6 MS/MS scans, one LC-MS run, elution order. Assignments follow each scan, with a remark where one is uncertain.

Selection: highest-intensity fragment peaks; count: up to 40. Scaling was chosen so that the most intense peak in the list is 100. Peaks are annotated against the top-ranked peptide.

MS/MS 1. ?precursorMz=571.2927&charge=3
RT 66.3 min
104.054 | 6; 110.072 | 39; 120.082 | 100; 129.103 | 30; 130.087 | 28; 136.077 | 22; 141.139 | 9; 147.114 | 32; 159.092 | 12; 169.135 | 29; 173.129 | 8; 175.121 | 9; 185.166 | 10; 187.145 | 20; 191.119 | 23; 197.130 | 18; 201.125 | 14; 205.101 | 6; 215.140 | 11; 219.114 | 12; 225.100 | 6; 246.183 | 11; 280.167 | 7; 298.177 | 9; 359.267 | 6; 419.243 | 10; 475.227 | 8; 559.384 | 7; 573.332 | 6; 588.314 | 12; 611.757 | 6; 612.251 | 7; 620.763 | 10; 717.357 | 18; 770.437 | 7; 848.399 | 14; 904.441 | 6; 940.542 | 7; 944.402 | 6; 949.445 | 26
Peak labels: 110.072: imm. H, 120.082: imm. F, 129.103: y1-H2O, 130.087: y1-NH3, 147.114: y1, 159.092: imm. W, 173.129: internal-SI-CO, 191.119: a2, 201.125: internal-SI, 219.114: b2, 225.100: internal-SH, 246.183: y2, 359.267: y3, 559.384: y5, 611.757: b11-H2O++, 612.251: b11-NH3++, 620.763: b11++
Top hit: FANSHDASWHSILVK
Confidence in the match: high
Mods: none; Precursor mass error: +4.9 ppm; Backbone bonds with an ion: 6 of 14; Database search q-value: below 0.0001; Precursor neutral mass: 1710.856 Da; Order not fixed by the main ion series: F1-A2, N3-H10

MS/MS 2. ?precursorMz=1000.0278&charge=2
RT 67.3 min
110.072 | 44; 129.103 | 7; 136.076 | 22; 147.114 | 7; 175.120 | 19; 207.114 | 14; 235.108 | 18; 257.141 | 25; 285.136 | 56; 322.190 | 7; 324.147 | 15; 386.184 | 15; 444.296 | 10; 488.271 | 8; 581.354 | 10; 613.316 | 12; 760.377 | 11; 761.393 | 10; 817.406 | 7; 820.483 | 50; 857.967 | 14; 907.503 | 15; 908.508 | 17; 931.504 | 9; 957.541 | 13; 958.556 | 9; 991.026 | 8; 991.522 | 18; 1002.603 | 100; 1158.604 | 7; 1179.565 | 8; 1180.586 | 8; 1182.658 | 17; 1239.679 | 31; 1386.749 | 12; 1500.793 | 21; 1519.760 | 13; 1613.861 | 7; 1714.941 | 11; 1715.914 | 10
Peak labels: 110.072: imm. H, 175.120: y1, 257.141: a2, 285.136: b2, 386.184: b3, 444.296: y4, 581.354: y5, 613.316: b5, 760.377: b6, 817.406: b7, 820.483: y8, 857.967: y16++, 931.504: y17++, 957.541: y9, 991.026: precursor-H2O++, 991.522: precursor-NH3++, 1179.565: b10, 1182.658: y11, 1239.679: y12, 1386.749: y13, 1500.793: y14, 1613.861: y15, 1714.941: y16
Top hit: HFTINFGPQHPAAHGVLR
Confidence in the match: very high
Mods: none; Precursor mass error: +3.7 ppm; Backbone bonds with an ion: 12 of 17; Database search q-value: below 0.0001; Precursor neutral mass: 1998.041 Da; Order not fixed by the main ion series: P8-Q9, P11-A13, G15-L17

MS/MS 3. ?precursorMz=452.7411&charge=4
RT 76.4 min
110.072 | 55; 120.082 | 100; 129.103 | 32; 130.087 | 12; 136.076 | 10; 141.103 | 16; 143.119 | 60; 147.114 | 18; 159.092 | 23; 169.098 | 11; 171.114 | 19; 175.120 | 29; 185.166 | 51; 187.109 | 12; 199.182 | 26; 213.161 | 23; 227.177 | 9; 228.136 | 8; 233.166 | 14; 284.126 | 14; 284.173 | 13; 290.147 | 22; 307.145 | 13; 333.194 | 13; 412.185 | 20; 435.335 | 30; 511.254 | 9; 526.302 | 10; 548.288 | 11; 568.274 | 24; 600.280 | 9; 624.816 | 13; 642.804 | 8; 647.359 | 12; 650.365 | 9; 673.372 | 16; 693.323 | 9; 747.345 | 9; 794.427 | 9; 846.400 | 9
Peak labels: 110.072: imm. H, 129.103: y1-H2O, 130.087: y1-NH3, 136.076: imm. Y, 147.114: y1, 159.092: imm. W, 185.166: a2, 213.161: b2, 333.194: y2, 642.804: y10++, 693.323: y11++
Top hit: VILPTGPMHQYTHWK
Confidence in the match: high
Mods: none; Precursor mass error: +6.3 ppm; Backbone bonds with an ion: 5 of 14; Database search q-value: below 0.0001; Precursor neutral mass: 1806.935 Da; Order not fixed by the main ion series: V1-I2, L3-P4, G6-H13

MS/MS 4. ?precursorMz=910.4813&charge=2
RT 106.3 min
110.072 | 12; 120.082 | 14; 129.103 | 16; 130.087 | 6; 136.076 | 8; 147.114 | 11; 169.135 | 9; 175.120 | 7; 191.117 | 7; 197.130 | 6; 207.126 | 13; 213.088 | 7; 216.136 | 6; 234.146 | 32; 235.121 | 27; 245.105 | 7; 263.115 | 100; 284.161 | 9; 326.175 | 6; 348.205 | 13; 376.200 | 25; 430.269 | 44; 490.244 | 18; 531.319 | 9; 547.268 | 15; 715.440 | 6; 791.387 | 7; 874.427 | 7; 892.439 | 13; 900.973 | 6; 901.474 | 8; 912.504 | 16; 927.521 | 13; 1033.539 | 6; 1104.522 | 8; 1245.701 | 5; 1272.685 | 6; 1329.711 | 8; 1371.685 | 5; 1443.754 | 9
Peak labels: 110.072: imm. H, 120.082: imm. F, 129.103: y1-H2O, 130.087: y1-NH3, 147.114: y1, 191.117: a2, 901.474: precursor-H2O++, 1033.539: y9, 1245.701: y11
Top hit: AFEGGIVIITHSAEFTK
Confidence in the match: low
Precursor neutral mass: 1818.948 Da

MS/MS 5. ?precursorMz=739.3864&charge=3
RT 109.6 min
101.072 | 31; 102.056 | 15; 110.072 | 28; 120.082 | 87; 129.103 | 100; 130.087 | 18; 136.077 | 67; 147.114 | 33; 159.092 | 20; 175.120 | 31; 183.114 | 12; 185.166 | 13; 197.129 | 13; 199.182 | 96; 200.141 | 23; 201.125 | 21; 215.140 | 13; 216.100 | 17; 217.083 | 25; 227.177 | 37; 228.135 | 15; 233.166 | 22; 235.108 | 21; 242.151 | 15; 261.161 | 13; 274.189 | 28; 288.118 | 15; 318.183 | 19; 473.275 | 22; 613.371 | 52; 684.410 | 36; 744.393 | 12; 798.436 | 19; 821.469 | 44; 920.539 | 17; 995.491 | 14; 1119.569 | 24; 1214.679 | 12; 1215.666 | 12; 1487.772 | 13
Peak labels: 101.072: imm. Q, 102.056: imm. E, 110.072: imm. H, 120.082: imm. F, 175.120: y1, 197.129: internal-IT-H2O, 199.182: a2, 215.140: internal-IT, 216.100: internal-SQ, 217.083: internal-TD, 227.177: b2, 274.189: y2, 613.371: y5, 684.410: y6, 744.393: y13++, 821.469: y7, 920.539: y8, 995.491: y18++, 1214.679: y10, 1487.772: y13
Top hit: IITDASQTGDFFVHAPIEVR
Confidence in the match: high
Mods: none; Precursor mass error: +4.5 ppm; Backbone bonds with an ion: 9 of 19; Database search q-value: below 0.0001; Precursor neutral mass: 2215.137 Da; Order not fixed by the main ion series: T3-Q7, T8-D10, P16-E18

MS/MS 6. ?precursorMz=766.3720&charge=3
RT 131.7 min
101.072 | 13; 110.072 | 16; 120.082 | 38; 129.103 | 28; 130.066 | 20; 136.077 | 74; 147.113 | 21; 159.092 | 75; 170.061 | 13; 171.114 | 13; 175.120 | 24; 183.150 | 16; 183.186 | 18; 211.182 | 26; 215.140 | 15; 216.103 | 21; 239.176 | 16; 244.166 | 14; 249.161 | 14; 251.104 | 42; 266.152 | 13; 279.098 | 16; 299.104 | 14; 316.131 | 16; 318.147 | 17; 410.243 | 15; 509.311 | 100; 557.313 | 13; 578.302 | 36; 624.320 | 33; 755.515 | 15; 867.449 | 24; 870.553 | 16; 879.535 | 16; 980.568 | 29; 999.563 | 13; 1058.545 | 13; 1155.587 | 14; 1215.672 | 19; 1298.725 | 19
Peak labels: 101.072: imm. Q, 129.103: y1-H2O, 147.113: y1, 578.302: y10++, 1058.545: y9, 1155.587: y10
Top hit: MGDDDLGDIPIPPISDEELQK
Confidence in the match: low
Precursor neutral mass: 2296.094 Da

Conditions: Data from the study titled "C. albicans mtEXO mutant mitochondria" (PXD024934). The specimen is from Candida albicans. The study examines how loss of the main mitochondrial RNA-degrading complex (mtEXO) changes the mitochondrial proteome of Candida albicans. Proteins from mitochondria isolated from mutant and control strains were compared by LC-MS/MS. Recorded for this sample: material: isolated mitochondria; extract: FASP trypsin digest. Proteins were subjected to digestion with trypsin. Fragmentation by HCD; spectra measured on LTQ Orbitrap Elite.